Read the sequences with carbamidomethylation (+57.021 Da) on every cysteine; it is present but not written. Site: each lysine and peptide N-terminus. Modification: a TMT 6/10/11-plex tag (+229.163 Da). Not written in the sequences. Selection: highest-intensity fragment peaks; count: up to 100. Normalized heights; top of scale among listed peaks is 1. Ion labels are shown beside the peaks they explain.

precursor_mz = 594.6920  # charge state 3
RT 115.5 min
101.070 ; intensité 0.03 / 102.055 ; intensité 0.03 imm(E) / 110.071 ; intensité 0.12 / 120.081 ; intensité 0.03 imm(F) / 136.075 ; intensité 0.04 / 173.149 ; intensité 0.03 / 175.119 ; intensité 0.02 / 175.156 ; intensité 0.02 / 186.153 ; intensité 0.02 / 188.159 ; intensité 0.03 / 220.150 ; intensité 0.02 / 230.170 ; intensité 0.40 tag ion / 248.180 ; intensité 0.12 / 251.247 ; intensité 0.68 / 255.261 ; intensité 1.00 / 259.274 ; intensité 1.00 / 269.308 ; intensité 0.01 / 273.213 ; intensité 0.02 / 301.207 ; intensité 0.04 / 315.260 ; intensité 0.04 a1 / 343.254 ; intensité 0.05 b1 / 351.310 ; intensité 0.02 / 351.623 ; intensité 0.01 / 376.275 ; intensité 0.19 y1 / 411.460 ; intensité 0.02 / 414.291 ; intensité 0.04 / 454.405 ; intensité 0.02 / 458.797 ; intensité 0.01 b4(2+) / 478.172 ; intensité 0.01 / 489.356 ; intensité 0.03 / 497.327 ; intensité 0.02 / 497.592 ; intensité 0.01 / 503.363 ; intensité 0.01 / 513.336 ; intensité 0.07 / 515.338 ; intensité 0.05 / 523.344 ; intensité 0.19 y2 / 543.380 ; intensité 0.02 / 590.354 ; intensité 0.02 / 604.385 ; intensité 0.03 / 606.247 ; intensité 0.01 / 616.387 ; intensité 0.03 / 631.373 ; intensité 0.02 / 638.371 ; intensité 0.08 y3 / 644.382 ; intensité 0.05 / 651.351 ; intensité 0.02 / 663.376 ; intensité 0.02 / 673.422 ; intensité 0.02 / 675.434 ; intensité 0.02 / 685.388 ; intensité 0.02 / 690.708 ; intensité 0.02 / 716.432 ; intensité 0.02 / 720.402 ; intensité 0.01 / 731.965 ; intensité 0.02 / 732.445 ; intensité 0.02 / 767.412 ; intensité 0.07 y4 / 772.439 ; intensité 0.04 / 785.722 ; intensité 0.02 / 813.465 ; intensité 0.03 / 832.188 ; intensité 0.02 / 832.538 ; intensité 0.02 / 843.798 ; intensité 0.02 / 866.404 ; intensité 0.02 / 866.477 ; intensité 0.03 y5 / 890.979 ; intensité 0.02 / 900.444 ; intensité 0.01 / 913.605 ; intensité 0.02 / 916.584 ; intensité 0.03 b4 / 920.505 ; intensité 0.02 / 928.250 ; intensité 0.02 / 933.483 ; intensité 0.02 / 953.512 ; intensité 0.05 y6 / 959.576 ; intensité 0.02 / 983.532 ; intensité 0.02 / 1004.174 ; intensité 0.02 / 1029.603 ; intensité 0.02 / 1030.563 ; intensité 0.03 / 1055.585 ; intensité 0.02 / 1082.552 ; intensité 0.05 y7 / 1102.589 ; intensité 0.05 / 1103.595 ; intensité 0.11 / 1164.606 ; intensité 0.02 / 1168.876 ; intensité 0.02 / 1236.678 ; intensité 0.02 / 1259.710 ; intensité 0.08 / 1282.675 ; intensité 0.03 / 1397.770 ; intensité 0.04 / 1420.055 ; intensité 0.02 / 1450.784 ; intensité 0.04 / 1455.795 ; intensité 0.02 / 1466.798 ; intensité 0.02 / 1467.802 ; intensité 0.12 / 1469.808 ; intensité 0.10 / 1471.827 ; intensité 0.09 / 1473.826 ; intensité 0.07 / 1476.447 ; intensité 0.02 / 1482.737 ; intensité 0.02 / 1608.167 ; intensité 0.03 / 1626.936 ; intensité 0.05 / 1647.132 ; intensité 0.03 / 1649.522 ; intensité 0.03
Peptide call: LKESVEDFK
Conf.: fairly high
Molecular formula: C73[13C]12H139N14[15N]3O23
Precursor mass error: -0.1 ppm
Bond coverage: 8 of 8
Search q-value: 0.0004
Protein's organism: Mytilus galloprovincialis
Neutral mass: 1781.054 Da

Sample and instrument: The sample analysed here came from Mytilus galloprovincialis. Recorded for this sample: run type: fraction series; material: gills; mixed conditions: control, solvent control (acetone) and TDCPP 10 µg/L at 7 and 28 days; extract: high pH reversed-phase peptide fraction; fraction: fraction 5. The proteins were cleaved with trypsin. For these measurements the instrument was LTQ Orbitrap Elite.